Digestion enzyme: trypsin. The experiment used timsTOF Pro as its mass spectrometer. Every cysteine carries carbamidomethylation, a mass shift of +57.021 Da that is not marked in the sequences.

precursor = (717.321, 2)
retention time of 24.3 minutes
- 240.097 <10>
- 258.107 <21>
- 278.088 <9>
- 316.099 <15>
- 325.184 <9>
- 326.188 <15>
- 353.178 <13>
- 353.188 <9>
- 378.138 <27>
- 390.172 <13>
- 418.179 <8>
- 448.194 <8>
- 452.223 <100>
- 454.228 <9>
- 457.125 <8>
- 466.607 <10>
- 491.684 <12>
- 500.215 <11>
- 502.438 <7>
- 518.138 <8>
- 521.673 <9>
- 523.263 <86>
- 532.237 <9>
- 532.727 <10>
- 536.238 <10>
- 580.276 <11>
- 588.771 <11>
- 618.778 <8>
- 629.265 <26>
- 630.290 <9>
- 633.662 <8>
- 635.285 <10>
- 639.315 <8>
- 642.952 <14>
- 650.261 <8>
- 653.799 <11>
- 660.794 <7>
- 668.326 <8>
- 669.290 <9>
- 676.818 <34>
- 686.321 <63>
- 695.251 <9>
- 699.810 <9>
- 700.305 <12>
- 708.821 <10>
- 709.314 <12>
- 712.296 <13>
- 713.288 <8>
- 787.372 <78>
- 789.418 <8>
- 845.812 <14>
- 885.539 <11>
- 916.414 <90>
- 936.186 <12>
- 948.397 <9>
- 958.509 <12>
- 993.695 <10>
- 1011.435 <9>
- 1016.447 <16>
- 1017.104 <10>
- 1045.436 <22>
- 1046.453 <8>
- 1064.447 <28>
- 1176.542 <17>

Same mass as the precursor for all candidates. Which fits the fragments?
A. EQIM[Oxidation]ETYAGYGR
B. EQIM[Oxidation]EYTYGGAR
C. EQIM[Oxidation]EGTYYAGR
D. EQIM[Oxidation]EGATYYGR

Option A: EQIM[Oxidation]ETYAGYGR. Matched b and y ions by option: 9 for A, 7 for B, 6 for C and 6 for D.

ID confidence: 99%
Labelled peaks: 452.223 [y4] | 523.263 [y5] | 686.321 [y6] | 787.372 [y7] | 916.414 [y8] | 532.237 [y9^2] | 1176.542 [y10] | 588.771 [y10^2] | 258.107 [b2] | 669.290 [y6-NH3] | 1045.436 [y9-H2O] | 240.097 [b2-H2O] | 353.178 [b3-H2O] | 454.228 [b4-CH4SO] | 500.215 [b4-H2O] | 629.265 [b5-H2O] | 708.821 [precursor-NH3^2]